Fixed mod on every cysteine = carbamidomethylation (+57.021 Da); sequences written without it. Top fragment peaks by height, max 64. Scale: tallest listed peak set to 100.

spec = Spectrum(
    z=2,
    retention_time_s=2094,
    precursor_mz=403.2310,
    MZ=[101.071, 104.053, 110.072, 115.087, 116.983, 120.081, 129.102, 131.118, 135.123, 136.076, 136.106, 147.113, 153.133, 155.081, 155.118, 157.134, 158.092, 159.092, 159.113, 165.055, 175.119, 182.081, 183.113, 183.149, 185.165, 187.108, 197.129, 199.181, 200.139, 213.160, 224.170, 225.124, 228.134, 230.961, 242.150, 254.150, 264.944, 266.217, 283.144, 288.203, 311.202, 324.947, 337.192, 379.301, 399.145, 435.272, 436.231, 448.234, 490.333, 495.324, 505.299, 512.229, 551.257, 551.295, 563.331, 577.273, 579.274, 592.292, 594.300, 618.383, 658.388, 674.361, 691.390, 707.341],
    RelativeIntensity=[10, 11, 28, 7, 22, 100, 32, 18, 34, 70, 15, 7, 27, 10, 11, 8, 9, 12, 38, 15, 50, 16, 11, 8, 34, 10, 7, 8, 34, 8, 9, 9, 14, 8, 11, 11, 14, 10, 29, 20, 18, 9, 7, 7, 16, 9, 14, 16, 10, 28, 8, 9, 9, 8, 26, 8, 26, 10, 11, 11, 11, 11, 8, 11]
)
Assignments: 153.133 [y1+ +K(+6)]; 224.170 [y2+ +A]; 311.202 [y3+ +S]; 495.324 [y5+ +AL]; 658.388 [y6+ +Y]; 135.123 [y1-H2O+]; 136.106 [y1-NH3+]; 283.144 [a2+]; 120.081 [immonium F]; 136.076 [immonium Y]
Proposed peptide: FYALSAK(+6)
Conf.: high, 85%
Close rivals: something else - very low, 15%
Formula: C33[13C]6H58N8O10 | Theoretical neutral mass: 804.4477 Da | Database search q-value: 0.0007 | Protein match: Calreticulin (Calr, P14211) | Taxon: Mus musculus | Residues whose order the peaks leave open: A3-L4

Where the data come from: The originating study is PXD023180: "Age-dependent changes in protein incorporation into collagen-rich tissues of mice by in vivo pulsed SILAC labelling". The sample analysed here came from Mus musculus. Digestion of the proteins employed trypsin. Fragmentation type: HCD.